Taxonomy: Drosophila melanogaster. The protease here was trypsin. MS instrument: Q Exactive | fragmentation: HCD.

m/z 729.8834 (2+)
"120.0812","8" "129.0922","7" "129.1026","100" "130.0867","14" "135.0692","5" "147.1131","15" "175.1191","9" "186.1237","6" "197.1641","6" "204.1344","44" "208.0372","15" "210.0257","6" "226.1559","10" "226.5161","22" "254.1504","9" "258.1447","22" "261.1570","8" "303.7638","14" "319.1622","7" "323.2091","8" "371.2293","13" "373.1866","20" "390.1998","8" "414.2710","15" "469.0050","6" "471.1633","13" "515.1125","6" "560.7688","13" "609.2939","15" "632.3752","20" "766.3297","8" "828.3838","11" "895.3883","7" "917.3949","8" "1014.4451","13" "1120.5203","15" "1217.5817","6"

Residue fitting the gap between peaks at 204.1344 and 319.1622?
The gap comes to 115.0278. The residue that fits is aspartate (D), residue mass 115.0269.

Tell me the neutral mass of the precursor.
Computed: 1457.752 Da. Method: (m/z − 1.00728) × 2.

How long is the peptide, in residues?
Length: 13 residues.

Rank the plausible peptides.
LKPPKENFDADGK, high, 99%

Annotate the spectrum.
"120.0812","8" [immonium F] "129.0922","7" [none] "129.1026","100" [y1-H2O] "130.0867","14" [y1-NH3] "135.0692","5" [none] "147.1131","15" [y1] "175.1191","9" [none] "186.1237","6" [y2-H2O] "197.1641","6" [none] "204.1344","44" [y2] "208.0372","15" [none] "210.0257","6" [none] "226.1559","10" [none] "226.5161","22" [none] "254.1504","9" [none] "258.1447","22" [none] "261.1570","8" [none] "303.7638","14" [none] "319.1622","7" [y3] "323.2091","8" [int(KPP)] "371.2293","13" [none] "373.1866","20" [none] "390.1998","8" [y4] "414.2710","15" [none] "469.0050","6" [none] "471.1633","13" [none] "515.1125","6" [none] "560.7688","13" [y10++] "609.2939","15" [y11++] "632.3752","20" [none] "766.3297","8" [none] "828.3838","11" [none] "895.3883","7" [y8] "917.3949","8" [none] "1014.4451","13" [none] "1120.5203","15" [y10] "1217.5817","6" [y11]

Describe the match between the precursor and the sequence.
Expected m/z 729.8830; deviation +0.6 ppm.

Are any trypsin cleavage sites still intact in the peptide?
Uncut after K5; total 1.

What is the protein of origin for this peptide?
ATP-dependent 6-phosphofructokinase (Pfk, P52034), residues 393 to 405 (other genes whose proteins hold it: 2).